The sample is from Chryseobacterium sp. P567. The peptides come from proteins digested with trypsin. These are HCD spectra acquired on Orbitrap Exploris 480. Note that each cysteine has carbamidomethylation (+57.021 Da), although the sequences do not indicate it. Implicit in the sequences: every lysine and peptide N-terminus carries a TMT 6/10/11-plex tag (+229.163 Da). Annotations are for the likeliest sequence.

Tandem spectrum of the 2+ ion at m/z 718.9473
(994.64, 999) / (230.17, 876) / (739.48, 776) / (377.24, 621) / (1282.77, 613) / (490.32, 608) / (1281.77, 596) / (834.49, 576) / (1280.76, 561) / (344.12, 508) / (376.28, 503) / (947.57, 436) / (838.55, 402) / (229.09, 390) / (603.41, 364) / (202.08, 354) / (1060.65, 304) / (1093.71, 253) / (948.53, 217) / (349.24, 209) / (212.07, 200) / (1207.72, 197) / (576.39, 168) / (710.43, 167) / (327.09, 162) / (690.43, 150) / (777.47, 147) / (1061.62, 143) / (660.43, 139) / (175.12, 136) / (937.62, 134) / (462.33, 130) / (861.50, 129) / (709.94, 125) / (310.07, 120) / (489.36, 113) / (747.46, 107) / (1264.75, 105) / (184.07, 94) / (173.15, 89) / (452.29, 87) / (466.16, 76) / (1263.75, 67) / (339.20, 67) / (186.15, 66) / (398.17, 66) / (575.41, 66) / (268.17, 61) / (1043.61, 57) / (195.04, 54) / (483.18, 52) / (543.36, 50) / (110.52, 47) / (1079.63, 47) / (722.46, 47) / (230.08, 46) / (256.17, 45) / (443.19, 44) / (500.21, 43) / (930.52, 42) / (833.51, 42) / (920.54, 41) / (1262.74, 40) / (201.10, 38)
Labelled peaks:
| m/z | ion |
|---|---|
| 376.28 | y1 |
| 489.36 | y2 |
| 576.39 | y3 |
| 690.43 | y4 |
| 777.47 | y5 |
| 834.49 | y6 |
| 947.57 | y7 |
| 1060.65 | y8 |
| 377.24 | b1 |
| 490.32 | b2 |
| 603.41 | b3 |
| 660.43 | b4 |
| 747.46 | b5 |
| 861.50 | b6 |
| 948.53 | b7 |
| 1061.62 | b8 |
| 930.52 | b7-H2O |
| 1043.61 | b8-H2O |
| 349.24 | a1 |
| 462.33 | a2 |
| 575.41 | a3 |
| 833.51 | a6 |
| 920.54 | a7 |
| 709.94 | precursor-H2O++ |
| 710.43 | precursor-NH3++ |
| 230.17 | intact tag |
Putative peptide: FLLGSNSIK
P(correct): 99%
Backbone bonds with an ion: 8 of 8
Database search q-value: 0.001
Protein match: Universal stress protein (EU348_21840, A0A411DTN8)
Precursor neutral mass: 1435.880 Da